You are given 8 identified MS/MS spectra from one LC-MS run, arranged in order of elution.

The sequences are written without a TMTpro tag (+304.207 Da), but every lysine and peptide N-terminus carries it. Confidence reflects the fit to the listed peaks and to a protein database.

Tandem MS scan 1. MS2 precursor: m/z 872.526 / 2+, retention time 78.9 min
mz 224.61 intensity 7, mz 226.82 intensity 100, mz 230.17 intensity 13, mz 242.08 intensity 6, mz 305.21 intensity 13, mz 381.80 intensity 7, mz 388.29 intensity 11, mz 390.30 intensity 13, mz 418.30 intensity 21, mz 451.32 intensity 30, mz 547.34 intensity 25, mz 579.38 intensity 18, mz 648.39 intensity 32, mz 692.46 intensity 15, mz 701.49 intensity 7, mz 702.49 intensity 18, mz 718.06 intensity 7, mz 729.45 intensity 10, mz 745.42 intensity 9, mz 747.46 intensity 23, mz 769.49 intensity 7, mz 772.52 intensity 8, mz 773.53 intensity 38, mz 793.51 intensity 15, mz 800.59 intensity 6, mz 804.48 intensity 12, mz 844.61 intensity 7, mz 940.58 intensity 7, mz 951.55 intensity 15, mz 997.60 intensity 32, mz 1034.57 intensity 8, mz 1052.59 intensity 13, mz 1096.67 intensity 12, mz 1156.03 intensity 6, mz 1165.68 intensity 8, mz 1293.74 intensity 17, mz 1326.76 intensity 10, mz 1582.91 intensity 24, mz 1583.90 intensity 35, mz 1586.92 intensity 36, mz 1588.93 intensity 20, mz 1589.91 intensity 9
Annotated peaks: 305.21 is intact tag, 390.30 is a1, 418.30 is b1, 451.32 is y1, 547.34 is b2, 579.38 is y2, 648.39 is b3, 692.46 is y3, 729.45 is b4-18, 747.46 is b4, 793.51 is y4, 804.48 is b5, 940.58 is y5, 951.55 is b6, 997.60 is y6, 1052.59 is b7, 1096.67 is y7, 1165.68 is b8, 1293.74 is b9, 1326.76 is y9
Ranking:
1) LETVGFTLQK 99%

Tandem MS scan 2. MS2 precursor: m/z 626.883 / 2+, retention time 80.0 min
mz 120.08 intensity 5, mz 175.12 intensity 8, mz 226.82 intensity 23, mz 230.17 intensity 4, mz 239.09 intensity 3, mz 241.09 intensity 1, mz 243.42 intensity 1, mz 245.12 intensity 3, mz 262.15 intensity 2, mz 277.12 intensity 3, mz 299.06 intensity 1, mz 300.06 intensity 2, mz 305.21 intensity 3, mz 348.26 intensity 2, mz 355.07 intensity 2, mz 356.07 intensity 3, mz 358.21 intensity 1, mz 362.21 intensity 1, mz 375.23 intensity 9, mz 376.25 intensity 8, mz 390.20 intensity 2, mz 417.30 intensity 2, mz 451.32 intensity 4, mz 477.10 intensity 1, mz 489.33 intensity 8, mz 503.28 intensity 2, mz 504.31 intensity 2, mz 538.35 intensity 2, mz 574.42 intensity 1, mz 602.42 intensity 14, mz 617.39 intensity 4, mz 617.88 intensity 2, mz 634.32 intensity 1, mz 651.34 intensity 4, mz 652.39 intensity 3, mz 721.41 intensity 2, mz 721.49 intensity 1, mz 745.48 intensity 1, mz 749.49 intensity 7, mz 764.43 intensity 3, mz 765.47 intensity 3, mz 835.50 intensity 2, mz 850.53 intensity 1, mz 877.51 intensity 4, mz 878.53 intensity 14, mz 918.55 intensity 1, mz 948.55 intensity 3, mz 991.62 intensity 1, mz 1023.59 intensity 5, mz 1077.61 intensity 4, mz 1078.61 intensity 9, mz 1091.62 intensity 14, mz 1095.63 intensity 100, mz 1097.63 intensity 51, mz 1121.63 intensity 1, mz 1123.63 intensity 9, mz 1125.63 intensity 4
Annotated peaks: 120.08 is imm F, 175.12 is y1, 245.12 is y2-17, 262.15 is y2, 305.21 is intact tag, 348.26 is a1, 358.21 is y3-17, 375.23 is y3, 376.25 is b1, 390.20 is IFE internal, 489.33 is b2, 503.28 is LIFE internal, 574.42 is a3, 602.42 is b3, 617.88 is precursor-18^2, 634.32 is y5-17, 651.34 is y5, 721.49 is a4, 749.49 is b4, 764.43 is y6, 850.53 is a5, 877.51 is y7, 878.53 is b5, 991.62 is b6
Ranking:
1) ALIFEISR 99%

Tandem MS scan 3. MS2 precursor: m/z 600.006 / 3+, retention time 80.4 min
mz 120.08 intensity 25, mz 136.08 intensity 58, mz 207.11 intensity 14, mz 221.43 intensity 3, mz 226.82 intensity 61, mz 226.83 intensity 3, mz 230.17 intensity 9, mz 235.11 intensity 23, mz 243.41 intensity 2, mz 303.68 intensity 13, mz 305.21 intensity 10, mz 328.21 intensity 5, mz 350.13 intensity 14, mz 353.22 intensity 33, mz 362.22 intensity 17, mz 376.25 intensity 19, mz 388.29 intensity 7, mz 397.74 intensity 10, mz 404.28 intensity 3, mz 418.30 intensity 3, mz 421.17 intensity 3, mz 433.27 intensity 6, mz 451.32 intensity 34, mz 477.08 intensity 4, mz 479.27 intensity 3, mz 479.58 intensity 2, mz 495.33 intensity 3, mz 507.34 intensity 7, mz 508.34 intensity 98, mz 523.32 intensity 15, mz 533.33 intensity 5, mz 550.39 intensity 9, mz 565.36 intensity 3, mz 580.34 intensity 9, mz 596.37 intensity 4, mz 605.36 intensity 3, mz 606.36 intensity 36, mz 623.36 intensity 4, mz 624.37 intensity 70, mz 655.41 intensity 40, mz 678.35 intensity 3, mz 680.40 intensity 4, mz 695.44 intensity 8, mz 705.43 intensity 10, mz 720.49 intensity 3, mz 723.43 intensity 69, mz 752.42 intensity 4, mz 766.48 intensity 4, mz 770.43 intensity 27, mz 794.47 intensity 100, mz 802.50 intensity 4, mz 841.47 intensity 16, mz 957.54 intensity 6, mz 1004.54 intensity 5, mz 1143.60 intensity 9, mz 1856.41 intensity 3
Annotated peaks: 120.08 is imm F, 136.08 is imm Y, 207.11 is AY-28 internal, 235.11 is AY internal, 305.21 is intact tag, 328.21 is y3^2, 350.13 is YAD internal, 376.25 is b1, 421.17 is AYAD internal, 451.32 is y1, 495.33 is a2, 508.34 is y2, 523.32 is b2, 596.37 is a3, 606.36 is b3-18, 624.37 is b3, 655.41 is y3, 695.44 is a4, 705.43 is b4-18, 723.43 is b4, 752.42 is y4-18, 766.48 is a5, 770.43 is y4, 794.47 is b5, 841.47 is y5, 957.54 is b6, 1004.54 is y6, 1143.60 is b8
Ranking:
1) AFTVAYADFGK 99%

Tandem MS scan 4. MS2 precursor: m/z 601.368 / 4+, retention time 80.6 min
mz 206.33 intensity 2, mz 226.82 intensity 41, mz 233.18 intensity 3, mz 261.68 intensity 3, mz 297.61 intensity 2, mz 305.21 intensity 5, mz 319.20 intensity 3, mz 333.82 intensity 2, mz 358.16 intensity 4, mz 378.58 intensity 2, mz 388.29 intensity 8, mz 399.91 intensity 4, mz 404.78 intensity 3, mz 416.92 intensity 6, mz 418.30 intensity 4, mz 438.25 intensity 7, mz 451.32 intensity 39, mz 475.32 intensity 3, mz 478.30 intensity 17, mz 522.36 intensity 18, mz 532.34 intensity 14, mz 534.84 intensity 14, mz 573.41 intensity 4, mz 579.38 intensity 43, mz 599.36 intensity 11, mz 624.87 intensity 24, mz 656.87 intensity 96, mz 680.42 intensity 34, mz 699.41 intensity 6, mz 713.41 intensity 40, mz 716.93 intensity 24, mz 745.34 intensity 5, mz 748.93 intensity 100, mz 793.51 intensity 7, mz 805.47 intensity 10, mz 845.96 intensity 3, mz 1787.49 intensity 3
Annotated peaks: 261.68 is y2^2, 305.21 is intact tag, 358.16 is LED internal, 404.78 is b2^2, 451.32 is y1, 478.30 is b3^2, 522.36 is y2, 534.84 is b4^2, 579.38 is y3, 599.36 is b5^2, 656.87 is b6^2, 680.42 is y4, 713.41 is b7^2, 748.93 is b8^2, 793.51 is y5, 805.47 is b9^2
Ranking:
1) KAM[Oxidation]LEDIAILTGAK 99%

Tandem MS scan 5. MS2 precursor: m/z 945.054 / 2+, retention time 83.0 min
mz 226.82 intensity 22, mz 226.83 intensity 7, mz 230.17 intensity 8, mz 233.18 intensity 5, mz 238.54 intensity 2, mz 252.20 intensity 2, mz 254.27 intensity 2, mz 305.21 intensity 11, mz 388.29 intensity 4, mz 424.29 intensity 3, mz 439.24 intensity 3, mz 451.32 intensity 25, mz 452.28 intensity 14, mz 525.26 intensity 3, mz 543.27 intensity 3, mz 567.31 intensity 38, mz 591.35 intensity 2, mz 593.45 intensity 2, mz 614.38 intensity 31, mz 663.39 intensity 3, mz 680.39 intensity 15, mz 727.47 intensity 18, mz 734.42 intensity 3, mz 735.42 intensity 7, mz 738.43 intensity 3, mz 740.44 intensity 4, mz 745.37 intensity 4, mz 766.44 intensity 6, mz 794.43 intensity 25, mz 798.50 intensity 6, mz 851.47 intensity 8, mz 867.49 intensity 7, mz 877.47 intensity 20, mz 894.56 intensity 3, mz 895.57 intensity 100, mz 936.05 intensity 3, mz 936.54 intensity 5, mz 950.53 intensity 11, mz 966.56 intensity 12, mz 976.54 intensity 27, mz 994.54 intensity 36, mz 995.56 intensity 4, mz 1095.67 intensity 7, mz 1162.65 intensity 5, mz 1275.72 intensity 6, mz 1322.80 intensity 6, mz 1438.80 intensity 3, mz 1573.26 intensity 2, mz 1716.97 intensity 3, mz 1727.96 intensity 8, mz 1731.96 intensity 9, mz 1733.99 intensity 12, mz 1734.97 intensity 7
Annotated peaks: 305.21 is intact tag, 424.29 is a1, 451.32 is y1, 452.28 is b1, 567.31 is b2, 614.38 is y2, 680.39 is b3, 727.47 is y3, 766.44 is a4, 794.43 is b4, 798.50 is y4, 877.47 is b5-18, 936.05 is precursor-18^2, 936.54 is precursor-17^2, 966.56 is a6, 976.54 is b6-18, 994.54 is b6, 1095.67 is y7, 1162.65 is b8, 1275.72 is b9, 1322.80 is y9, 1438.80 is b10
Ranking:
1) FDLNTVPAIYK 99%

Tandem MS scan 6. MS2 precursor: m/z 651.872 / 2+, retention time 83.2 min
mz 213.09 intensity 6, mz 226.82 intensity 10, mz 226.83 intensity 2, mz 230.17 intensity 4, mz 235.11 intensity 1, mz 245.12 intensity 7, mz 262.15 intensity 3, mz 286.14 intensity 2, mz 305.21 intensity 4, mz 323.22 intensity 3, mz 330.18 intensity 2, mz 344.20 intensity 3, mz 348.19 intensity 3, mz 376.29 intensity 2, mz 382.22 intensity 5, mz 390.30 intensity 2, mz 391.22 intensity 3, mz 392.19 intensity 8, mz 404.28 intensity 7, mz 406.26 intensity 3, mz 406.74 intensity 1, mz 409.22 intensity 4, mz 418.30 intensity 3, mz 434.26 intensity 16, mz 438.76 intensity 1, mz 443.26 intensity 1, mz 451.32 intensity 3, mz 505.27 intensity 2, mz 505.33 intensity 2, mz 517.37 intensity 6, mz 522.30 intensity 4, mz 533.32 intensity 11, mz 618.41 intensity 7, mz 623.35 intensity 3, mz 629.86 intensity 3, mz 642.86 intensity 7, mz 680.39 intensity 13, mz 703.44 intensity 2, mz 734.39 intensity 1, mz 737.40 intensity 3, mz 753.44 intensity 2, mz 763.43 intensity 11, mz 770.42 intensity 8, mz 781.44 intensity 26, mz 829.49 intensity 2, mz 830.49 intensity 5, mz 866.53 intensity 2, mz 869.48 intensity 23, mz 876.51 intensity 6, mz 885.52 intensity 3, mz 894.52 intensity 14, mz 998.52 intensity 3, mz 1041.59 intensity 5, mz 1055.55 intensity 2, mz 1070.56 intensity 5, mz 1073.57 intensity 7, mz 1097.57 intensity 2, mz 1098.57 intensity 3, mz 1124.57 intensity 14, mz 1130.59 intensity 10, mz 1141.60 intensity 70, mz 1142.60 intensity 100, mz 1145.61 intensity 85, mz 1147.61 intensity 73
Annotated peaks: 245.12 is y2-17, 262.15 is y2, 305.21 is intact tag, 392.19 is y3-17, 406.26 is a1, 409.22 is y3, 434.26 is b1, 505.27 is y4-17, 505.33 is a2, 522.30 is y4, 533.32 is b2, 623.35 is y5, 642.86 is precursor-18^2, 680.39 is b3, 753.44 is a4, 763.43 is b4-18, 770.42 is y6, 781.44 is b4, 866.53 is a5, 869.48 is y7, 876.51 is b5-18, 894.52 is b5, 1041.59 is b6
Ranking:
1) EVFTLFSR 99%

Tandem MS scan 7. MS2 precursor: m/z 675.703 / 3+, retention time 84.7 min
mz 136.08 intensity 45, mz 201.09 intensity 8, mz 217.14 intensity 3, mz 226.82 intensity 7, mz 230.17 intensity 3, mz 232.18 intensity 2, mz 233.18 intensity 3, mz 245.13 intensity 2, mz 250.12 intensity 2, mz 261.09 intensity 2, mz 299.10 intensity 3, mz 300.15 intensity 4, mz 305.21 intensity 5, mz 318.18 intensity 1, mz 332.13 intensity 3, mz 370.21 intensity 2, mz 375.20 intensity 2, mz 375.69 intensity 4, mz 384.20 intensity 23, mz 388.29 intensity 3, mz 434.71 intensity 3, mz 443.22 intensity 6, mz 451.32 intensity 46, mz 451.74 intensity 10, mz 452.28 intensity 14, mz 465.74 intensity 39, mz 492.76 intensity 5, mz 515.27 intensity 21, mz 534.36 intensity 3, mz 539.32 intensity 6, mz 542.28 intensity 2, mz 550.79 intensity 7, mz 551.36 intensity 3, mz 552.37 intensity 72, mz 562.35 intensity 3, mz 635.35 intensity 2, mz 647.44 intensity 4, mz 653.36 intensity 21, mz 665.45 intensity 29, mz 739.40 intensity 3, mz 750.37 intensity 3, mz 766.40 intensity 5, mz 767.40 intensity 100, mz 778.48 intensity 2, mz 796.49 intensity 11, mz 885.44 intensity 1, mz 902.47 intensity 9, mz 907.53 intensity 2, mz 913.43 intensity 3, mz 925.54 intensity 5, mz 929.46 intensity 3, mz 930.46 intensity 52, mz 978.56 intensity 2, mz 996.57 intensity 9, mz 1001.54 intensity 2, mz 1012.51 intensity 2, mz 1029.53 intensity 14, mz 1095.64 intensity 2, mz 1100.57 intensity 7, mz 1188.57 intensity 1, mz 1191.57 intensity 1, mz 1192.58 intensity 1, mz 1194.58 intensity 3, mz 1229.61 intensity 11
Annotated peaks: 136.08 is imm Y, 201.09 is AE internal, 217.14 is ML-28 internal, 245.13 is ML internal, 261.09 is EM internal, 300.15 is VAE internal, 305.21 is intact tag, 332.13 is AEM internal, 451.32 is y1, 452.28 is b1, 534.36 is y2-18, 539.32 is b2, 552.37 is y2, 635.35 is b3-18, 647.44 is y3-18, 653.36 is b3, 665.45 is y3, 739.40 is a4, 750.37 is b4-17, 767.40 is b4, 778.48 is y4-18, 796.49 is y4, 902.47 is a5, 907.53 is y5-18, 913.43 is b5-17, 925.54 is y5, 930.46 is b5, 978.56 is y6-18, 996.57 is y6, 1001.54 is a6, 1012.51 is b6-17, 1029.53 is b6, 1095.64 is y7, 1100.57 is b7, 1229.61 is b8
Ranking:
1) FSNNYVAEMLTK 99%

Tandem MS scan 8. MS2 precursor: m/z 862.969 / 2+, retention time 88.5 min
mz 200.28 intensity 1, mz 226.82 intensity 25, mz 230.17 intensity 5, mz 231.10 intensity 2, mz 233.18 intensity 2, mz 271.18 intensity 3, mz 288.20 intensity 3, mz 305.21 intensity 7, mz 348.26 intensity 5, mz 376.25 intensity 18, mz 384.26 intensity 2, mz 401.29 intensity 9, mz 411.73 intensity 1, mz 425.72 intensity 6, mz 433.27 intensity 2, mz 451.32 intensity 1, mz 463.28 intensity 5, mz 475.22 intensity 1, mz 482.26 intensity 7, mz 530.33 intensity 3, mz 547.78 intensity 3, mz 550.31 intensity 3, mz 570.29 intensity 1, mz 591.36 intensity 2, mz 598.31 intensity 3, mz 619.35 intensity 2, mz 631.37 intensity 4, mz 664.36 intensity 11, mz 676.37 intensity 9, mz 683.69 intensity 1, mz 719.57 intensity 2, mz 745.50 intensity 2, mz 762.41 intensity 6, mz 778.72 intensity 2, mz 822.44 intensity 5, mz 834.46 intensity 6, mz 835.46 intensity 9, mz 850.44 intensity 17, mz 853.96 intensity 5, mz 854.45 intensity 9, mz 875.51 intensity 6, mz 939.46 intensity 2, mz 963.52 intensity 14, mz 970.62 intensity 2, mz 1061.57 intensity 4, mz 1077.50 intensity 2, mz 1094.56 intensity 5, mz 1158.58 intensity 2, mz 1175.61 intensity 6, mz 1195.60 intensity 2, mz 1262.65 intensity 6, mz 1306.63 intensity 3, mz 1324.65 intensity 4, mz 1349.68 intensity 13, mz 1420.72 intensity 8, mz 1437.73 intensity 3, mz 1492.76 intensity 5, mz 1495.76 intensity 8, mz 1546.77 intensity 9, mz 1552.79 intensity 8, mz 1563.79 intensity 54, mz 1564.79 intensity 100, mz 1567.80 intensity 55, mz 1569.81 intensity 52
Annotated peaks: 271.18 is y2-17, 288.20 is y2, 305.21 is intact tag, 348.26 is a1, 376.25 is b1, 384.26 is y3-17, 401.29 is y3, 463.28 is b2, 475.22 is IMTE internal, 530.33 is y4, 550.31 is b3, 631.37 is y5, 664.36 is b4, 762.41 is y6, 822.44 is a5, 850.44 is b5, 853.96 is precursor-18^2, 854.45 is precursor-17^2, 875.51 is y7, 963.52 is b6, 1061.57 is y8, 1094.56 is b7, 1158.58 is y9-17, 1175.61 is y9, 1195.60 is b8, 1262.65 is y10, 1306.63 is b9-18, 1324.65 is b9, 1349.68 is y11, 1420.72 is b10-17, 1437.73 is b10
Ranking:
1) ASSNWIMTELLR 99%

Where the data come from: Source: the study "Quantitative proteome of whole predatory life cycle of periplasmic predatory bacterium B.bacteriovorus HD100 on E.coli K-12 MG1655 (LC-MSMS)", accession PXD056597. In terms of species, the sample is from Bdellovibrio bacteriovorus HD100. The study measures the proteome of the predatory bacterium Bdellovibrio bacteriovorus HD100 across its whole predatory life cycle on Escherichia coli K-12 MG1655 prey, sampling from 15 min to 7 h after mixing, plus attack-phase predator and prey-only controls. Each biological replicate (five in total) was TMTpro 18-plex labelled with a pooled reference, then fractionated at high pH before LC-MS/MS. Sample conditions: strain: HD100 and K-12 MG1655; material: cell pellet; genotype: wild type; medium: Ca/HEPES buffer. The peptides result from digestion with trypsin. The mass spectrometer used for acquisition was Orbitrap Fusion Lumos.